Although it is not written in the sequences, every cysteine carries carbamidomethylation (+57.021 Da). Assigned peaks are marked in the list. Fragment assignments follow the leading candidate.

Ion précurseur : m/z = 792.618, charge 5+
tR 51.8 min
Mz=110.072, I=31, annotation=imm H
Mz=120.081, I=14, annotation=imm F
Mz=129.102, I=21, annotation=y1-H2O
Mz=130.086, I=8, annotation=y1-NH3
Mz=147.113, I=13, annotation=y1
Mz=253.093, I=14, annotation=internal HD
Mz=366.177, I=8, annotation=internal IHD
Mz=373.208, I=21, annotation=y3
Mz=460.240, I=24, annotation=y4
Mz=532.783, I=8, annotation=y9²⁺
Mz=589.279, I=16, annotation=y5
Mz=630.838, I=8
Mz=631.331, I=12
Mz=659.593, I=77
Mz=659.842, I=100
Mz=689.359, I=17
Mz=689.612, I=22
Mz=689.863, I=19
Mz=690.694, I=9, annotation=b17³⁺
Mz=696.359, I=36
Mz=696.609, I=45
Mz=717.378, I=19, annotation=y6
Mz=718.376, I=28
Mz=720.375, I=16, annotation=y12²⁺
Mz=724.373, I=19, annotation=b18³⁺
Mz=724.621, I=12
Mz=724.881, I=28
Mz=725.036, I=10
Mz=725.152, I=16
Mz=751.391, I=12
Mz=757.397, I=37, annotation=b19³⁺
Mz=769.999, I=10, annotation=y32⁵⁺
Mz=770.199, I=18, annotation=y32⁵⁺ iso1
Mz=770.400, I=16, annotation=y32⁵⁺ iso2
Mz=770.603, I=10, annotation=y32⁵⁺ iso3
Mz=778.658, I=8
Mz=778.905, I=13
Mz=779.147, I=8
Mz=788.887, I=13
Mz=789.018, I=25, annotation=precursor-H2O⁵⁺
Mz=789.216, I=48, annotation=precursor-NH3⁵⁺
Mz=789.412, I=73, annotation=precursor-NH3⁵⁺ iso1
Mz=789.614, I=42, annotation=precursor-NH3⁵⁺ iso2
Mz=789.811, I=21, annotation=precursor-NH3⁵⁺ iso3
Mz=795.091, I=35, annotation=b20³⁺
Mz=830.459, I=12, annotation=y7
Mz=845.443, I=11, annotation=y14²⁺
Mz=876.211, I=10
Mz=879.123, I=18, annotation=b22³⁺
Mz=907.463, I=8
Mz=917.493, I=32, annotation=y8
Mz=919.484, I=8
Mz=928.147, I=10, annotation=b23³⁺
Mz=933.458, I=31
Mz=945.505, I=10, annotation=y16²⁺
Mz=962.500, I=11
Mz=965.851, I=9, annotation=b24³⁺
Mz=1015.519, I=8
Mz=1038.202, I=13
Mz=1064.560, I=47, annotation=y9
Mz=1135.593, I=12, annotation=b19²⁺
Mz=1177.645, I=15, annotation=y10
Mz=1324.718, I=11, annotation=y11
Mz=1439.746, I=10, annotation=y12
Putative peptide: LPNDSRVERRFHFSQSLTVIHDFLFSLKESPEK
Posterior probability: 0.90
Mods: none
Chemical formula: C179H276N50O52
Intensity explained: 57%
From protein: FAS-associated factor 2 (FAF2, Q96CS3)
Position in protein: 368-400
Protein's organism: Homo sapiens
Neutral mass: 3958.054 Da

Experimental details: Species of origin: Homo sapiens. The proteins underwent trypsin digestion. Tandem mass spectra were obtained by HCD.